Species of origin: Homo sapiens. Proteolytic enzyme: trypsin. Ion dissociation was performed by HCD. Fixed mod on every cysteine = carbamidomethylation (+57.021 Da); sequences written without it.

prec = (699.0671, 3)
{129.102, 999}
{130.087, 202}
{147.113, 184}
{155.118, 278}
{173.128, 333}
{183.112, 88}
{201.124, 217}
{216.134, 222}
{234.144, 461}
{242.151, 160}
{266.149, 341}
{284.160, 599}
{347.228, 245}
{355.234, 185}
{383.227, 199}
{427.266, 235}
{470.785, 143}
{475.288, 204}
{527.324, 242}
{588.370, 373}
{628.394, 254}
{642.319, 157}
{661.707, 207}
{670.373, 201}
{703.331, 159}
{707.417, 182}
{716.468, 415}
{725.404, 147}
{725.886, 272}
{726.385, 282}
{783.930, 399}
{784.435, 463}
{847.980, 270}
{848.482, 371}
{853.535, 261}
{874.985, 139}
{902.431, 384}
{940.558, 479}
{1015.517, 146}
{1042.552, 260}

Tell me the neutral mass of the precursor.
Using (m/z − 1.00728) × 3, the mass is 2094.179 Da.

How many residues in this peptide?
19 residues.

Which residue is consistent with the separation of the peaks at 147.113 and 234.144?
Delta = 87.031; match: serine (S) (residue mass 87.032).

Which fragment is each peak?
147.113 y1 +K
234.144 y2 +S
347.228 y3 +I
475.288 y4 +Q
588.370 y5 +L
716.468 y6 +K
853.535 y7 +H
427.266 y7²⁺
940.558 y8 +S
470.785 y8²⁺
527.324 y9²⁺ +I
670.373 y12²⁺ +GND
783.930 y14²⁺ +VQ
847.980 y15²⁺ +K
201.124 b2 +IS
628.394 b6
1042.552 b10
874.985 b16²⁺
129.102 y1-H2O
130.087 y1-NH3
216.134 y2-H2O
725.886 y13-NH3²⁺
183.112 b2-H2O
284.160 b3-H2O
383.227 b4-H2O
173.128 a2
242.151 internal-LQ
355.234 internal-LQI
726.385 y13-NH3²⁺+i
784.435 y14²⁺+i
848.482 y15²⁺+i

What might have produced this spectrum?
#1 ISTVKVQGNDISHKLQISK, confident, 99%

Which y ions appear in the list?
y1, y2, y3, y4, y5, y6, y7, y8, y9, y12, y14 and y15.

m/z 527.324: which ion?
Peak m/z 527.324 -> y9²⁺: the last 9 residues (ISHKLQISK), charge 2+.

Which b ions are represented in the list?
b2, b6, b10 and b16.